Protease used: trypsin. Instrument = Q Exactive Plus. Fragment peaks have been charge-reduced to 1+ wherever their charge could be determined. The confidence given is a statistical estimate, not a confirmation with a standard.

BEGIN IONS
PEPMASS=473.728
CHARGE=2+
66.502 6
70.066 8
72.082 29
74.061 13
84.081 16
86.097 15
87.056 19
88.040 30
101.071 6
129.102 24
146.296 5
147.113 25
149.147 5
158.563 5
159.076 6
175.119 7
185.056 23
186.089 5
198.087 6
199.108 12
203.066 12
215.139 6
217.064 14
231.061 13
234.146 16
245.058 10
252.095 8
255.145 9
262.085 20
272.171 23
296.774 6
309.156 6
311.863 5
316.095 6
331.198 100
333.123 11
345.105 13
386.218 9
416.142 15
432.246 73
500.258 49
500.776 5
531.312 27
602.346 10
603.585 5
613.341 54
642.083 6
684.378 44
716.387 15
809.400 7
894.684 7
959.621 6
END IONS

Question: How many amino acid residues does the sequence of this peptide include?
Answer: Length: 9 residues.

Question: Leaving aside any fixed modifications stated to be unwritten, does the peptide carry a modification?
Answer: Nope.

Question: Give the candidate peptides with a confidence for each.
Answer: DDNAVTPSK 99%

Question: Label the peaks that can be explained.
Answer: immonium P at 70.066 | immonium V at 72.082 | immonium T at 74.061 | immonium K-17 at 84.081 | immonium N at 87.056 | a1 at 88.040 | y1-18 at 129.102 | y1 at 147.113 | internal TP at 199.108 | a2 at 203.066 | b2 at 231.061 | y2 at 234.146 | y3 at 331.198 | b3 at 345.105 | b4 at 416.142 | y4 at 432.246 | y5 at 531.312 | y6 at 602.346 | y7 at 716.387

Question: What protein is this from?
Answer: Outer membrane lipoprotein-sorting protein (SAMN05444388_106153, A0A1M5Q2X5), residues 123 to 131.